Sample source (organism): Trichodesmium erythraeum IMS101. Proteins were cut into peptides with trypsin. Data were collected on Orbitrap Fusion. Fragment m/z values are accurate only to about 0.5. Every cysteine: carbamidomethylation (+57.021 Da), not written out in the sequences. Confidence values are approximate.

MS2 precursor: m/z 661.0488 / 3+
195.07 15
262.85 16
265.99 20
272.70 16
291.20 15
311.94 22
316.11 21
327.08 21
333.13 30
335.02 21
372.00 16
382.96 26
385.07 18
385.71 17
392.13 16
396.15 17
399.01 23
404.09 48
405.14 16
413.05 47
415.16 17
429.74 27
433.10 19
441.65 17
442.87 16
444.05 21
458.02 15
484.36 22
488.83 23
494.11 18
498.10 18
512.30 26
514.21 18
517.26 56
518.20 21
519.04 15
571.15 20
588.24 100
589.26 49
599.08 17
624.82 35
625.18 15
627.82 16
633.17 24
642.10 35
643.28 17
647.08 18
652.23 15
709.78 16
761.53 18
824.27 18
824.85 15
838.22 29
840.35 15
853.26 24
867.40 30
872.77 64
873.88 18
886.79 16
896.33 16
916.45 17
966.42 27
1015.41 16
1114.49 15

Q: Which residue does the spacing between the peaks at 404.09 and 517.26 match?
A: Spacing 113.17 -> leucine or isoleucine (L/I), residue mass 113.08.

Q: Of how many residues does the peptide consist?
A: 19 residues in total.

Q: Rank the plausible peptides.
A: VIGLEIIEVVEQAAIASAR
Certainty: 0.99

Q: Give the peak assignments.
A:
  195.07 b2-H2O
  316.11 y3-NH3
  333.13 y3
  404.09 y4
  405.14 y4 13C
  512.30 b5
  517.26 y5
  518.20 y5 13C
  588.24 y6
  589.26 y6 13C
  824.85 b16 2+
  867.40 b8
  916.45 y9
  966.42 b9
  1015.41 y10
  1114.49 y11

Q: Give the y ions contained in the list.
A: y3, y4, y5, y6, y9, y10 and y11.